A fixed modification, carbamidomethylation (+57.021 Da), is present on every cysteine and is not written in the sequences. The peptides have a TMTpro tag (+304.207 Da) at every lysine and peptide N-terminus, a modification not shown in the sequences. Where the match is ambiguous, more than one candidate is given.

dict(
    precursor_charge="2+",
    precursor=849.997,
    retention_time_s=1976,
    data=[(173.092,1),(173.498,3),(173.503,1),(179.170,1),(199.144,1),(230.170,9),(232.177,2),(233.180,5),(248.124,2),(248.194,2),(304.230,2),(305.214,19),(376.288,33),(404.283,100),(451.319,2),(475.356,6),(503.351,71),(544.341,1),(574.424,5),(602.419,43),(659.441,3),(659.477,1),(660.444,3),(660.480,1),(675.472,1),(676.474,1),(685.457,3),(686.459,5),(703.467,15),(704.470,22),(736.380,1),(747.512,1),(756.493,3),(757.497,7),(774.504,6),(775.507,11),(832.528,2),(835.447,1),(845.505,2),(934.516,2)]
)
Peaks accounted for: [(451.319, "y1 +K"), (736.380, "b5"), (835.447, "b6 +V"), (934.516, "b7 +V"), (305.214, "whole tag")]
Candidate: TGGSEVVVTNK, 90%
PTMs: only the fixed ones
Formula: C61[13C]14H129N15[15N]4O24
Monoisotopic mass: 1697.9809 Da
Explained intensity: 6%
Precursor neutral mass: 1697.979 Da

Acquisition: The origin of the sample is Rattus norvegicus. Whole brain lysed in urea, Lys-C and trypsin digestion, 11-plex or 16-plex TMT labelling, offline basic reversed-phase fractionation, acidic LC-MS/MS on Orbitrap Fusion. enzyme=trypsin. Measured on Orbitrap Fusion (HCD).